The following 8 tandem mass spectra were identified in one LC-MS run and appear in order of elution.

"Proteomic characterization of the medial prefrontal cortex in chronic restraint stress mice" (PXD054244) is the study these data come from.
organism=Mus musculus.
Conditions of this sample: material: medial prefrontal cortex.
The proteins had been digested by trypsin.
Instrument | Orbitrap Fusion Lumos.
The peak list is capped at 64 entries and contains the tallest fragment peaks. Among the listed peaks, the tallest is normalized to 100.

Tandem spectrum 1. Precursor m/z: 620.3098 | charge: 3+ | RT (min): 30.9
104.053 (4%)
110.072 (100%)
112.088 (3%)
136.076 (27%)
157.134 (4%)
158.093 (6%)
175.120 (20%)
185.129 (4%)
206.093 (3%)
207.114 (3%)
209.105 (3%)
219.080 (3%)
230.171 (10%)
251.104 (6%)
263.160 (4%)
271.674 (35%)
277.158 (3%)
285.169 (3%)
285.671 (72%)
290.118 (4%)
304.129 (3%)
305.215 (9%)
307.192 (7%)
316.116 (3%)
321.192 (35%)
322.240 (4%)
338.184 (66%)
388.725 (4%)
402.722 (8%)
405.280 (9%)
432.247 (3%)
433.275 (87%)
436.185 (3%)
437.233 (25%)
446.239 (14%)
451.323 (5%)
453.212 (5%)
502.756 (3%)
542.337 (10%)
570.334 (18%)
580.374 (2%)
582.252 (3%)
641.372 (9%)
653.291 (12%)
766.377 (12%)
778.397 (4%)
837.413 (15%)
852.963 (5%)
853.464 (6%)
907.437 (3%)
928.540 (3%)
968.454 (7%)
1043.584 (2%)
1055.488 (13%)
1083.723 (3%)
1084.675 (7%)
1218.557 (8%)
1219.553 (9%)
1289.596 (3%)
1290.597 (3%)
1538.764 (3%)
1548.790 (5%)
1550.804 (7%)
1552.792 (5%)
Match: [TMTpro]-QHAYSMALAEDYR - very strong
Precursor error: +3.8 ppm
Explained intensity: 82%
Protein match: Synapsin-3 (Syn3, Q8JZP2)
Stretches of unproven order: none
Annotated peaks: Imm-M (104.053), Imm-H (110.072), Imm-R-NH3 (112.088), Imm-Y (136.076), internal AL-CO (157.134), y1-NH3 (158.093), y1 (175.120), internal AL (185.129), internal HA (209.105), internal SM (219.080), internal YS (251.104), b2-NH3 2+ (277.158), b2 2+ (285.671), internal SMA (290.118), cleaved tag (305.215), internal AED (316.116), b3 2+ (321.192), y2 (338.184), b4 2+ (402.722), a1 (405.280), b1 (433.275), y3-NH3 (436.185), b5-H2O 2+ (437.233), b5 2+ (446.239), y3 (453.212), b6-H2O 2+ (502.756), a2 (542.337), b2 (570.334), y4 (582.252), b3 (641.372), y5 (653.291), y6 (766.377), y7 (837.413), y8 (968.454), y9 (1055.488), y10 (1218.557), y10 13C (1219.553), y11 (1289.596), y11 13C (1290.597)

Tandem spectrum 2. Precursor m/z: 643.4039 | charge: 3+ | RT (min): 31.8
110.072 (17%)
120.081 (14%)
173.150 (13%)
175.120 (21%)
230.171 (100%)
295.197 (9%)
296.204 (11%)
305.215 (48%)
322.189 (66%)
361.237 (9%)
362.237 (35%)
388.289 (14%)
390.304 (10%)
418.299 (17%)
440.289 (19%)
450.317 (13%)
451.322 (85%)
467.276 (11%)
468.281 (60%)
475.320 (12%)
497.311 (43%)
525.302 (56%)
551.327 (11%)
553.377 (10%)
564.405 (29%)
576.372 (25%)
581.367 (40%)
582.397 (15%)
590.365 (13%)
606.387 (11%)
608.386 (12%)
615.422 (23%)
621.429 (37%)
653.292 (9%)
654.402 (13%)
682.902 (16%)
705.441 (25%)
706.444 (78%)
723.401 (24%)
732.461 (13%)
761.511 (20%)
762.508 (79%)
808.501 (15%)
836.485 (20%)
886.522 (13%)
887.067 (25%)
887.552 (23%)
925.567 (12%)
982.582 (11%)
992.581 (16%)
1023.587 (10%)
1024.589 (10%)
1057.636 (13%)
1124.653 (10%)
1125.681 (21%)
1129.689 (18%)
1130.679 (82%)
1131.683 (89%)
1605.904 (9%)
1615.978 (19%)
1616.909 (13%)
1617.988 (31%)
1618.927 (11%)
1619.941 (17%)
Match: [TMTpro]-K[TMTpro]AQGWQGLK[TMTpro] - very strong
Precursor error: +3.8 ppm
Explained intensity: 22%
Protein match: Peptidyl-prolyl cis-trans isomerase D (Ppid, Q9CR16)
Stretches of unproven order: K1-Q3
Annotated peaks: cleaved tag (305.215), y1 (451.322), y5 2+ (468.281), b4 2+ (497.311), y2 (564.405), b5 2+ (590.365), y3 (621.429), b6 2+ (654.402), b7 2+ (682.902), y4-NH3 (732.461), y6 (992.581)

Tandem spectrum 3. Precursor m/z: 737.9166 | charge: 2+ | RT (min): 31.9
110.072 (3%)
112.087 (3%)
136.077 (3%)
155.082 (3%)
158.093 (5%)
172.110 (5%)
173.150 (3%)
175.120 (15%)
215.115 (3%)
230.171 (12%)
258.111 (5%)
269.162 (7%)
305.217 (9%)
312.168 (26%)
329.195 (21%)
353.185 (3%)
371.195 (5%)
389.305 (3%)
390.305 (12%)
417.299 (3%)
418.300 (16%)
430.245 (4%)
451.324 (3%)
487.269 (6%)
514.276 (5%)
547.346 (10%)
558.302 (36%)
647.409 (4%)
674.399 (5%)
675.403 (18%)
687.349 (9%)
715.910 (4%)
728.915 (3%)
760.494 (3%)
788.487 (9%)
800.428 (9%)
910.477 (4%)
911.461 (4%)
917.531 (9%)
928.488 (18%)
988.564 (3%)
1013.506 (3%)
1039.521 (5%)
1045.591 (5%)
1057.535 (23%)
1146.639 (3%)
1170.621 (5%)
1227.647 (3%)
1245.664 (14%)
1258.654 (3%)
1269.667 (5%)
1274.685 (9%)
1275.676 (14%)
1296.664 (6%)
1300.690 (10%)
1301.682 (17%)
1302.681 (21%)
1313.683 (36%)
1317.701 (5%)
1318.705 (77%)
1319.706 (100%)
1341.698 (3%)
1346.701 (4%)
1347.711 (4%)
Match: [TMTpro]-IEQIEAGTPGR - very strong
Precursor error: +5.0 ppm
Explained intensity: 44%
Protein match: Thioredoxin reductase 1, cytoplasmic (Txnrd1, Q9JMH6)
Stretches of unproven order: P9-G10
Annotated peaks: Imm-R-NH3 (112.087), internal PG (155.082), y1-NH3 (158.093), y1 (175.120), y2-NH3 (215.115), internal EQ (258.111), cleaved tag (305.217), y3-NH3 (312.168), y3 (329.195), internal EQI-H2O (353.185), internal EQI (371.195), a1 (390.305), b1 (418.300), y4 (430.245), y5 (487.269), b2 (547.346), y6 (558.302), a3 (647.409), b3 (675.403), y7 (687.349), parent-H2O 2+ (728.915), a4 (760.494), b4 (788.487), y8 (800.428), y9-H2O (910.477), y9-NH3 (911.461), b5 (917.531), y9 (928.488), b6 (988.564), y10-H2O (1039.521), b7 (1045.591), y10 (1057.535), b8 (1146.639)

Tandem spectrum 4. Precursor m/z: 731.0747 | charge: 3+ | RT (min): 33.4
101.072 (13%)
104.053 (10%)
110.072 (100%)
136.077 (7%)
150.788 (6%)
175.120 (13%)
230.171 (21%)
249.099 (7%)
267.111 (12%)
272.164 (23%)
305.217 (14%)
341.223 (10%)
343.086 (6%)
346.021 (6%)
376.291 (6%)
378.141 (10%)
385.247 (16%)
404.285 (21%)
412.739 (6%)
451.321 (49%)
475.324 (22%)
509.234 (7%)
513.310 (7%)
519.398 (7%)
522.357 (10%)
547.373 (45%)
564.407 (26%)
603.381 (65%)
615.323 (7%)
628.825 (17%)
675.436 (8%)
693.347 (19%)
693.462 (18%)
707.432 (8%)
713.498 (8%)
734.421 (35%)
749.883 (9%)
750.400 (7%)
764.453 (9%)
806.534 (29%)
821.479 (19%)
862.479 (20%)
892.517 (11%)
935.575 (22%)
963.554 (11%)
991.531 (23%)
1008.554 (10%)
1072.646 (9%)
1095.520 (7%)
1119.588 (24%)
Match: [TMTpro]-VAQMQEQHELEIK[TMTpro] - very strong
Precursor error: +2.7 ppm
Explained intensity: 69%
Protein match: Centrosomal protein of 131 kDa (Cep131, Q62036)
Stretches of unproven order: none
Annotated peaks: Imm-Q (101.072), Imm-M (104.053), Imm-H (110.072), internal HE-H2O (249.099), internal HE (267.111), cleaved tag (305.217), a1 (376.291), b1 (404.285), y1 (451.321), b2 (475.324), y2-NH3 (547.373), y2 (564.407), b3 (603.381), b8 2+ (628.825), y3-H2O (675.436), b9 2+ (693.347), b4 (734.421), b10 2+ (749.883), y4 (806.534), b5 (862.479), y5 (935.575), b6 (991.531), y6 (1072.646), b7 (1119.588)

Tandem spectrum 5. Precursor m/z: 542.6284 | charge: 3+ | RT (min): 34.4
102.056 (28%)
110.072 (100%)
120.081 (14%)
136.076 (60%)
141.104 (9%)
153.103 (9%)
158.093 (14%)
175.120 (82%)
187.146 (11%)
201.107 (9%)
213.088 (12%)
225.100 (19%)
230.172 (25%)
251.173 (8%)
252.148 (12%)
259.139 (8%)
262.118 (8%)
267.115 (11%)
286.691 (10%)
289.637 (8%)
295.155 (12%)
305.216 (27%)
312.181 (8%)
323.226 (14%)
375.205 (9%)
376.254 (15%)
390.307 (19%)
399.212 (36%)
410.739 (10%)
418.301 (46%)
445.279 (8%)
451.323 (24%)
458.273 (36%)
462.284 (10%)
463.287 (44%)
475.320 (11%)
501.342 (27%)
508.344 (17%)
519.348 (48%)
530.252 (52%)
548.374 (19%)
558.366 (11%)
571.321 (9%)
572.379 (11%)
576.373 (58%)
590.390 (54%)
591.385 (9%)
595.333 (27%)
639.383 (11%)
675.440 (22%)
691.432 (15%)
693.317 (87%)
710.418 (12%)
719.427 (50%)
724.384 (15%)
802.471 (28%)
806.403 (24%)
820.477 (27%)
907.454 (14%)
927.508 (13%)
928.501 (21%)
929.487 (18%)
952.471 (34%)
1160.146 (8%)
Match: [TMTpro]-ITAETLYMSHR - very strong
Precursor error: +4.1 ppm
Explained intensity: 58%
Protein match: Extended synaptotagmin-1 (Esyt1, Q3U7R1)
Stretches of unproven order: none
Annotated peaks: Imm-E (102.056), Imm-H (110.072), Imm-Y (136.076), y1-NH3 (158.093), y1 (175.120), internal SH (225.100), y2-NH3 (295.155), cleaved tag (305.216), y2 (312.181), a1 (390.307), y3 (399.212), b1 (418.301), b2-H2O (501.342), b2 (519.348), y4 (530.252), b3-H2O (572.379), b3 (590.390), a4 (691.432), y5 (693.317), b4 (719.427), b5-H2O (802.471), y6 (806.403), b5 (820.477), y7 (907.454)

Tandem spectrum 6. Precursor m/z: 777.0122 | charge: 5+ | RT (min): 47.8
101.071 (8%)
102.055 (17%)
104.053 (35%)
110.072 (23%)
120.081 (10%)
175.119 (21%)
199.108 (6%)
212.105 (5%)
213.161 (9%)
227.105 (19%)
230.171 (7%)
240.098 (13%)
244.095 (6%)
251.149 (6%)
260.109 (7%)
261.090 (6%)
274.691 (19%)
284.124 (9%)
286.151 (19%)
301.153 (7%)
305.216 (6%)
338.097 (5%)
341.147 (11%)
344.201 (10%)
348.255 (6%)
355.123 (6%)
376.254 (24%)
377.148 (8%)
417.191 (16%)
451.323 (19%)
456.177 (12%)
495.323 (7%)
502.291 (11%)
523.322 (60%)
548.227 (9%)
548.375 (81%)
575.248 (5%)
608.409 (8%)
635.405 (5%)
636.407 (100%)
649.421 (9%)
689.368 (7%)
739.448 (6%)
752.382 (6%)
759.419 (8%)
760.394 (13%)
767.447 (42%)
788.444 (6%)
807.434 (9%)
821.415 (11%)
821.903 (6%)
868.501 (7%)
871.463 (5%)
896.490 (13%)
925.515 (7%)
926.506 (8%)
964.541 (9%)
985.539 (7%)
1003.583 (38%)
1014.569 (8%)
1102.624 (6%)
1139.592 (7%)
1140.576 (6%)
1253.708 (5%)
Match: [TMTpro]-AFLMEQDPENDFLVTSHIHLHVPEGATPK[TMTpro] - strong
Precursor error: +3.4 ppm
Explained intensity: 71%
Protein match: Lon protease homolog, mitochondrial (Lonp1, Q8CGK3)
Stretches of unproven order: Q6-V14, T15-V22, P23-A26
Annotated peaks: Imm-Q (101.071), Imm-E (102.055), Imm-M (104.053), Imm-H (110.072), Imm-F (120.081), internal TP (199.108), internal LV (213.161), internal PE (227.105), internal QD (244.095), internal HI (251.149), internal ME (261.090), y2 2+ (274.691), internal PEG (284.124), cleaved tag (305.216), internal QDP (341.147), a1 (348.255), b1 (376.254), internal NDF (377.148), y1 (451.323), internal DPEN (456.177), a2 (495.323), y7 2+ (502.291), b2 (523.322), y2 (548.375), a3 (608.409), b3 (636.407), y3 (649.421), a4 (739.448), b4 (767.447), a5 (868.501), b5 (896.490), y15 2+ (964.541), y7 (1003.583)

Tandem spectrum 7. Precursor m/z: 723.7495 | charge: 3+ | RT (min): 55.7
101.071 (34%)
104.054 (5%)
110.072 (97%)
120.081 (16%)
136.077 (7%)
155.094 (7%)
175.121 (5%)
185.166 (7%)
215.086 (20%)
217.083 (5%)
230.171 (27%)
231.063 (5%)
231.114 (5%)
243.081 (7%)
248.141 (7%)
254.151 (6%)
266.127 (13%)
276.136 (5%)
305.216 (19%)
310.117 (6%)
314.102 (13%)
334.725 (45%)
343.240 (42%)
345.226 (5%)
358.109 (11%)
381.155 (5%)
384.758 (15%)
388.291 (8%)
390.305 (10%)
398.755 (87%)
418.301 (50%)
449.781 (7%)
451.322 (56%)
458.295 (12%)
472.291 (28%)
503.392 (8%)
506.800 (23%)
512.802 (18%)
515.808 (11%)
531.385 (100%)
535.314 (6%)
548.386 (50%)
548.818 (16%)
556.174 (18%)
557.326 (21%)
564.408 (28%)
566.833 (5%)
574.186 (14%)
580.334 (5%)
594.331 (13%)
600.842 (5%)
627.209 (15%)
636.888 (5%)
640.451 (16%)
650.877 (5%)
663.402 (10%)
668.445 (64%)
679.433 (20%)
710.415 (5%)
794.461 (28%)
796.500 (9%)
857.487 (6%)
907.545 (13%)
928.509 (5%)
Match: [TMTpro]-LIHQFSTMIDDIK[TMTpro] - very strong
Precursor error: +4.9 ppm
Explained intensity: 66%
Protein match: Bridge-like lipid transfer protein family member 1 (Bltp1, A2AAE1)
Stretches of unproven order: T7-M8
Annotated peaks: Imm-Q (101.071), Imm-M (104.054), Imm-H (110.072), Imm-F (120.081), internal DD (231.063), internal QF-CO (248.141), internal HQ (266.127), internal QF (276.136), cleaved tag (305.216), b3 2+ (334.725), a1 (390.305), b4 2+ (398.755), b1 (418.301), y1 (451.322), b5 2+ (472.291), a2 (503.392), b6-H2O 2+ (506.800), b6 2+ (515.808), b2 (531.385), b7-H2O 2+ (557.326), y2 (564.408), a3 (640.451), b3 (668.445), y3 (679.433), y4 (794.461), b4 (796.500), y5 (907.545)

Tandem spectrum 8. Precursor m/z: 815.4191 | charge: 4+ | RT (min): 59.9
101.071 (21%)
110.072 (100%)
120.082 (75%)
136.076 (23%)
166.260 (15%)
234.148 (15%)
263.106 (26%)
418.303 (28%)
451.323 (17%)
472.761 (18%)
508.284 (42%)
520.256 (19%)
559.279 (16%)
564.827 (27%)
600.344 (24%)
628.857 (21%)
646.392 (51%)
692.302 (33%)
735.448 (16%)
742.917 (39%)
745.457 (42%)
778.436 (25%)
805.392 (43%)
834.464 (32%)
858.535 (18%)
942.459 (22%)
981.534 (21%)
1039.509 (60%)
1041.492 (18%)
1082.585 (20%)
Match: [TMTpro]-LNNVLDELSHVFATSFQPHIEEC[Carbamidomethyl]VR - strong
Precursor error: +0.3 ppm
Explained intensity: 59%
Protein match: Protein unc-13 homolog A (Unc13a, Q4KUS2)
Stretches of unproven order: D6-Q17, E21-R25
Annotated peaks: Imm-Q (101.071), Imm-H (110.072), Imm-F (120.082), b1 (418.303), y8 2+ (520.256), b3 (646.392), y5 (692.302), b4 (745.457), y6 (805.392), b12-H2O 2+ (834.464), b5 (858.535), y7 (942.459), y8 (1039.509)